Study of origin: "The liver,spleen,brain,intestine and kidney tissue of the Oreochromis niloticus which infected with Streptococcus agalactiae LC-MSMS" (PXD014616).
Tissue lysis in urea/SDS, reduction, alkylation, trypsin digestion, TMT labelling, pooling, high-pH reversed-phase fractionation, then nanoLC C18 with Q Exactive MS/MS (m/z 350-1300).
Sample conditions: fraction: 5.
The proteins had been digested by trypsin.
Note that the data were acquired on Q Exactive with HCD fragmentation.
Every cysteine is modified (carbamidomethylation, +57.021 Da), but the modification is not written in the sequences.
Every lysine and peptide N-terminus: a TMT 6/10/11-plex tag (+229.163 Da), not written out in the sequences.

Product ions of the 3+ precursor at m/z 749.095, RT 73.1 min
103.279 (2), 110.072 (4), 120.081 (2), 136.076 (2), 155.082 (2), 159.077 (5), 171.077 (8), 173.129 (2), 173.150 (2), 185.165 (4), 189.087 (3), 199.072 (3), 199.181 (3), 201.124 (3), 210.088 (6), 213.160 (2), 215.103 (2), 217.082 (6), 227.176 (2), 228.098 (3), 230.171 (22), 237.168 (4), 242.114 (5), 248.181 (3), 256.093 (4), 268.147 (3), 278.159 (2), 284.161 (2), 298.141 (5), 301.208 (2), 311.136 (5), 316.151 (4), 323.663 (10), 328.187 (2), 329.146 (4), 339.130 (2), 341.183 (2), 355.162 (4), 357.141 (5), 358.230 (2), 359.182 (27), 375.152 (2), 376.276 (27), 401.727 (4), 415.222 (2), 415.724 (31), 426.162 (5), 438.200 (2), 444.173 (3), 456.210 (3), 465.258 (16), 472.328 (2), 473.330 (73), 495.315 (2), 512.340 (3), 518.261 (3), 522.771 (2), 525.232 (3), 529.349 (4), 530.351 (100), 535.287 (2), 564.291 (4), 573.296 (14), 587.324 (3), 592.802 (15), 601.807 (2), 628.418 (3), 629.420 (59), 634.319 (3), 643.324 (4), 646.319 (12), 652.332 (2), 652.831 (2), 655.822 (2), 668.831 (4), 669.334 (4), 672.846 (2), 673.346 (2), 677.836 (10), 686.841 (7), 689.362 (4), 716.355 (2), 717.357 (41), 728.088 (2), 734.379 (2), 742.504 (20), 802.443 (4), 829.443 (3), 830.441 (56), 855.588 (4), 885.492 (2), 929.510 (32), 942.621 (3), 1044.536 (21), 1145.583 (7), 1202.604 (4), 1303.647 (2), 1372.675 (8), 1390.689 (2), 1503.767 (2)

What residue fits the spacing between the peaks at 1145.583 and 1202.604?
They sit 57.021 apart, and that matches glycine (G) (residue mass 57.021).

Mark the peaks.
| m/z | ion |
|---|---|
| 376.276 | y1 |
| 473.330 | y2 |
| 237.168 | y2++ |
| 530.351 | y3 |
| 629.420 | y4 |
| 742.504 | y5 |
| 855.588 | y6 |
| 942.621 | y7 |
| 301.208 | b1 |
| 358.230 | b2 |
| 518.261 | b3 |
| 646.319 | b4 |
| 717.357 | b5 |
| 830.441 | b6 |
| 929.510 | b7 |
| 1044.536 | b8 |
| 1145.583 | b9 |
| 1202.604 | b10 |
| 1303.647 | b11 |
| 1390.689 | b12 |
| 1503.767 | b13 |
| 512.340 | y3-H2O |
| 1372.675 | b12-H2O |
| 689.362 | a5 |
| 802.443 | a6 |
| 155.082 | GP internal |
| 159.077 | TG internal |
| 171.077 | TS-H2O internal |
| 173.129 | SL-CO internal |
| 185.165 | IV-CO internal |
| 189.087 | TS internal |
| 199.072 | DT-H2O internal |
| 199.181 | LI-CO internal |
| 201.124 | SL internal |
| 213.160 | IV internal |
| 215.103 | VD internal |
| 217.082 | DT internal |
| 227.176 | LI internal |
| 298.141 | VDT-H2O internal |
| 316.151 | VDT internal |
| 328.187 | IVD internal |
| 375.152 | DTGT internal |
| 230.171 | whole tag |

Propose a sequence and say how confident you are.
  AGCQAIVDTGTSLIVGPK (99%)

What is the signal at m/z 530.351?
m/z 530.351 is due to y3, that is, the last 3 residues (GPK), charge 1+.

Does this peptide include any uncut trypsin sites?
No, none.

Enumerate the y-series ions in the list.
y1, y2, y3, y4, y5, y6 and y7.

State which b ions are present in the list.
b1, b2, b3, b4, b5, b6, b7, b8, b9, b10, b11, b12 and b13.